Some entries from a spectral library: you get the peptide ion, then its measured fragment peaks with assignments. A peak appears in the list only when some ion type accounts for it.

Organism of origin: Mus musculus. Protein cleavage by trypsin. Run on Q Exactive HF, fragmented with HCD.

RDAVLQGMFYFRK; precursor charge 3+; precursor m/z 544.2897
101.071 455 Imm-Q
104.053 473 Imm-M
120.081 922 Imm-F
129.102 336 y1-H2O
130.086 209 y1-NH3
136.076 496 Imm-Y
147.113 335 y1
242.151 108 internal LQ
278.166 136 b5^2+
343.173 142 b3
370.707 179 b7^2+
380.713 170 y5^2+
414.245 160 a4
442.242 999 b4
450.284 258 y3
527.335 212 a5
555.327 763 b5
613.346 584 y4
683.385 146 b6
712.411 105 a7
723.386 157 b7-NH3
740.406 755 b7
743.387 117 y5-NH3
760.416 802 y5
843.446 134 a8
871.450 194 b8
891.458 194 y6
948.479 605 y7
1059.504 132 y8-NH3
1076.541 144 y8
P(correct): 99%

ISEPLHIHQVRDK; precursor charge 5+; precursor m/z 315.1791
102.055 336 Imm-E
110.072 963 Imm-H
129.102 865 y1-H2O
130.086 464 y1-NH3
147.113 734 y1
344.862 230 y8^3+
364.235 219 internal LHI
382.557 223 y9^3+
391.717 343 y6^2+
414.907 999 y10^3+
448.258 344 y7^2+
516.789 816 y8^2+
573.331 547 y9^2+
645.369 414 y5
782.428 561 y6
895.510 201 y7
P(correct): 99%